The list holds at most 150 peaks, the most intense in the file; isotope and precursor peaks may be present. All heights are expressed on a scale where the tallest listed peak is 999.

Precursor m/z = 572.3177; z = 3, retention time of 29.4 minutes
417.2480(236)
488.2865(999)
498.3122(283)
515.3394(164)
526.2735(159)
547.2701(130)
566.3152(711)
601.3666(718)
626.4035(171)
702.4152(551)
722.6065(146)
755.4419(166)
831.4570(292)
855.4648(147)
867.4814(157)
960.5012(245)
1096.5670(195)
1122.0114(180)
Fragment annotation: 417.2480 y3, 488.2865 y4, 566.3152 precursor-H2O+++, 601.3666 y5, 626.4035 b5, 702.4152 y6, 755.4419 b6, 831.4570 y7, 960.5012 y8, 1096.5670 b9-H2O
Assignment: LRVEKEEETLALER (0.99)
Modified residues: none | Formula: C73H127N21O26 | Calculated mass: 1713.9261 Da | Mass error: +3.0 ppm | Intensity explained: 76% | Observed mass: 1713.931 Da | Stretches of unproven order: L1-K5, L12-R14

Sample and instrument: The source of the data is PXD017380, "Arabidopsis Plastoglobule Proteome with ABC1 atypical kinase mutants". Organism(s): Arabidopsis thaliana. Conditions of this sample: strain: Col-0; time: 2.5 weeks growth; medium: soil, 16 hour photoperiod. Cleavage enzyme: trypsin. The measurements were made on Q Exactive.